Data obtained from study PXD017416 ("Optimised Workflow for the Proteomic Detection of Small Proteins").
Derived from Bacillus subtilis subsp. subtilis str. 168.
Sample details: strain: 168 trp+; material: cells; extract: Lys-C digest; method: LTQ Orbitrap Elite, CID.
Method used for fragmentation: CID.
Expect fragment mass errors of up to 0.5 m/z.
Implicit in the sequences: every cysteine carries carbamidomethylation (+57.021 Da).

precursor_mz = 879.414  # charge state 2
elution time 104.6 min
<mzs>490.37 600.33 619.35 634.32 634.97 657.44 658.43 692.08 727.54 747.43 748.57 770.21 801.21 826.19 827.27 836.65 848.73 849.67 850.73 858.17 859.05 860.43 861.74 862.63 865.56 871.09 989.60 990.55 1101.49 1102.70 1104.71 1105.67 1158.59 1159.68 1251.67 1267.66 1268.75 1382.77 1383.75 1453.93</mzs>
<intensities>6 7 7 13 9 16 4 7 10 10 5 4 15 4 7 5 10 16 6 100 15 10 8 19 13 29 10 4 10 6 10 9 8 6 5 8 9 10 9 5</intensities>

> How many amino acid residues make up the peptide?
Peptide length = 14 residues.

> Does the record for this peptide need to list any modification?
Yes, the following: carbamylation on the N-terminus.

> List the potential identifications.
1) [Carbamyl]-NFADYDEIKETIEK (very likely)

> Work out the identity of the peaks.
y13(2+) at 801.21, y10(2+) at 634.32, y6 at 747.43, y9 at 1104.71, y12(2+) at 727.54, y8 at 989.60, y11 at 1382.77, y7 at 860.43, y11+i at 1383.75, b10 at 1268.75, y10 at 1267.66, y5 at 619.35, y11(2+) at 692.08, y4 at 490.37, y6+i at 748.57, b10-NH3 at 1251.67, y12 at 1453.93, y8+i at 990.55